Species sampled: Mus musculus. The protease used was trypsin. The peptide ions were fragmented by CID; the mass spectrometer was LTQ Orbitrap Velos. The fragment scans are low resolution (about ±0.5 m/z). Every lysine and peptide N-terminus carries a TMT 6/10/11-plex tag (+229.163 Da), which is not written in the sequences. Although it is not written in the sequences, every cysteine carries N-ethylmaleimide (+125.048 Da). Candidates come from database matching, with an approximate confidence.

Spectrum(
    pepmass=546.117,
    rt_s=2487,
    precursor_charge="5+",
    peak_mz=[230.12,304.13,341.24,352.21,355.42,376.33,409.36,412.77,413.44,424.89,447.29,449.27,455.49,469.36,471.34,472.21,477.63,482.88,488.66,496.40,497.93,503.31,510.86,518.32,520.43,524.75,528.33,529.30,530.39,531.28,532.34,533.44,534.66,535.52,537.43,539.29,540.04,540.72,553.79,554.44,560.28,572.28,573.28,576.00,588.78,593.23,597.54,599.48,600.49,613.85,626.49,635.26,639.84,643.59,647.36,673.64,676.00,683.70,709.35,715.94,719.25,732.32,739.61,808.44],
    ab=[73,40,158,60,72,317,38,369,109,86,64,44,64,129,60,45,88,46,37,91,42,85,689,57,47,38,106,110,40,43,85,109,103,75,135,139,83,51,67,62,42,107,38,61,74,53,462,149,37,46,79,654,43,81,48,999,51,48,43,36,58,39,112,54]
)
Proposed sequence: LQTHDIMEVPTRLDKDK
Estimated confidence: 0.99
Mods: only the fixed ones
Molecular formula: C111[13C]12H207N28[15N]3O35S
Theoretical neutral mass: 2725.5405 Da
Intensity explained: 55%
Bonds covered: 9 of 16
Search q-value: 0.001
Neutral mass: 2725.549 Da
Order not shown by the fragments: L1-Q2, M7-E8, P10-D14, K15-D16
Fragment annotation: y13+++ at 673.64, y9+++ at 510.86, y12+++ at 635.26, y11+++ at 597.54, b5++ at 412.77, y1+ at 376.33, b8++ at 599.48, b6++ at 469.36, b3+ at 572.28, y3++ at 424.89, b2+ at 471.34, b4+ at 709.35, b3+ 13C at 573.28, y8++ at 715.94